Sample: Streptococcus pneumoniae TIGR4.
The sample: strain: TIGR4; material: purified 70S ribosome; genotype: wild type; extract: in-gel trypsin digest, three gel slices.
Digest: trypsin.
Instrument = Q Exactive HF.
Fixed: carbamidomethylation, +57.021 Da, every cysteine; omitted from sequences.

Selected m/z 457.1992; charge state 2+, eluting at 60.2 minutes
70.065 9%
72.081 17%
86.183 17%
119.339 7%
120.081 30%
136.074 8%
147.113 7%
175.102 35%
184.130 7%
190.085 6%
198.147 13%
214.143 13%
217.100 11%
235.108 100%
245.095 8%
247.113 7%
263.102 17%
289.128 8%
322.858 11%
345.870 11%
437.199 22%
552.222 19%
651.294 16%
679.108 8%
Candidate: DFVDMMR
How sure: 0.90
Monoisotopic mass: 912.3834 Da; Protein match: serine-type D-Ala-D-Ala carboxypeptidase (dacA, A0A0H2UPH1); Species: Streptococcus pneumoniae; Measured neutral mass: 912.384 Da
Peak identities:
70.065 9% "n/a"
72.081 17% "imm(V)"
86.183 17% "n/a"
119.339 7% "n/a"
120.081 30% "imm(F)"
136.074 8% "n/a"
147.113 7% "n/a"
175.102 35% "n/a"
184.130 7% "n/a"
190.085 6% "n/a"
198.147 13% "n/a"
214.143 13% "n/a"
217.100 11% "n/a"
235.108 100% "a2"
245.095 8% "b2-18"
247.113 7% "n/a"
263.102 17% "b2"
289.128 8% "y2-17"
322.858 11% "n/a"
345.870 11% "n/a"
437.199 22% "y3"
552.222 19% "y4"
651.294 16% "y5"
679.108 8% "n/a"